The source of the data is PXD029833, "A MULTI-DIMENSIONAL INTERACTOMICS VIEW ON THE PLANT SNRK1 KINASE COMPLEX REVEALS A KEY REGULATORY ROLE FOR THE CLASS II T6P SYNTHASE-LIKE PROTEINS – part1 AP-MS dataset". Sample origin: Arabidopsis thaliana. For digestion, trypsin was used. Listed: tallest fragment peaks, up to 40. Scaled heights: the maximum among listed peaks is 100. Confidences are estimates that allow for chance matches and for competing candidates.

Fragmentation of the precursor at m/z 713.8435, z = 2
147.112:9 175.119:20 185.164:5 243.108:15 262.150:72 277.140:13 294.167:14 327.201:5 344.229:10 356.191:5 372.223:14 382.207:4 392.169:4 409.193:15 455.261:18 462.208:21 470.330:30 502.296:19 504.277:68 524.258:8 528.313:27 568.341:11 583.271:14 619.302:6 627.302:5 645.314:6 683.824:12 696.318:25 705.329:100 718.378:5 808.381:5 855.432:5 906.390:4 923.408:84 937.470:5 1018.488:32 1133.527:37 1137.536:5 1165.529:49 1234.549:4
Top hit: HRDYHVDLESR (confidence 0.99)
Elemental formula: C60H91N21O20 | Monoisotopic mass: 1425.6749 Da | Mass error: -1.7 ppm | Backbone bonds with an ion: 9 of 10 | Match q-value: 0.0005 | Observed mass: 1425.672 Da
Fragment annotation: {"175.12": "y1 +R", "262.15": "y2 +S", "504.28": "y4 +LE", "619.30": "y5 +D", "718.38": "y6 +V", "855.43": "y7 +H", "1018.49": "y8 +Y", "1133.53": "y9 +D", "645.31": "y10++ +R", "294.17": "b2 +HR", "409.19": "b3 +D", "808.38": "b6 +YHV", "923.41": "b7 +D", "462.21": "b7++", "1165.53": "b9 +LE", "583.27": "b9++", "277.14": "b2-NH3", "392.17": "b3-NH3", "906.39": "b7-NH3", "1234.55": "b10-H2O", "1137.54": "a9", "705.33": "p-NH3++"}